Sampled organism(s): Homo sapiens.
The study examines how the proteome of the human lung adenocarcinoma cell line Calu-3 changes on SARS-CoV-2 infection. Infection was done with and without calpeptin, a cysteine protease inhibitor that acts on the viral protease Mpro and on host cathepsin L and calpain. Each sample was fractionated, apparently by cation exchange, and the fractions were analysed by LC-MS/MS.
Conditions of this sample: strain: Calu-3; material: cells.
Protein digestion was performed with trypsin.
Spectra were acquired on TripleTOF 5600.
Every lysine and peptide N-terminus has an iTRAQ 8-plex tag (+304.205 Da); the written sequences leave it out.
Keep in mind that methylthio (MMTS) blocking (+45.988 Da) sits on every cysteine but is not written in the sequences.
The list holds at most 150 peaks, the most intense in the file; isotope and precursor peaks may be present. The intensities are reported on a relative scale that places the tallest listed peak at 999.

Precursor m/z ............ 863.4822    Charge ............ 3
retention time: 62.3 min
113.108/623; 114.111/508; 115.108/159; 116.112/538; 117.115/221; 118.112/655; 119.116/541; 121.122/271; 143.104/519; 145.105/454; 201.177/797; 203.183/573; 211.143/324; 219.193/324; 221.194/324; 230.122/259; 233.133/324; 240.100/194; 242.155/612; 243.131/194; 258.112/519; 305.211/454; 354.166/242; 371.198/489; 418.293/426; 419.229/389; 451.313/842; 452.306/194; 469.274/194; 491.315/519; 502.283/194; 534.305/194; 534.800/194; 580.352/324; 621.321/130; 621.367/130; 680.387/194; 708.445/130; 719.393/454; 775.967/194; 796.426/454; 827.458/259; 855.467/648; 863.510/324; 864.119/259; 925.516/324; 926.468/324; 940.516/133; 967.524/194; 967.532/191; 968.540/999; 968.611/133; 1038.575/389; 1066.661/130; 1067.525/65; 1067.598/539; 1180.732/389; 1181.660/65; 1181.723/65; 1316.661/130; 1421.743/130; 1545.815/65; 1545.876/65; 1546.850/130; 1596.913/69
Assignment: QSTSFLVLQEILESEEK (0.90)
Mods: only the fixed ones
Formula: C101[13C]14H190N26[15N]2O38
Monoisotopic mass: 2587.4206 Da
Precursor mass error: +1.6 ppm
Protein match: PDZ and LIM domain protein 1 (PDLIM1, O00151)
Measured neutral mass: 2587.425 Da
Peaks accounted for: 968.540 is b(6), 451.313 is y(1), 118.112 is reporter, 855.467 is b(5), 113.108 is reporter, 119.116 is reporter, 1067.598 is b(7), 116.112 is reporter, 114.111 is reporter, 305.211 is cleaved tag, 719.393 is y(16) 3+, 796.426 is y(4), 1038.575 is y(6), 580.352 is y(2), 121.122 is reporter, 117.115 is reporter, 502.283 is b(2)-H2O, 115.108 is reporter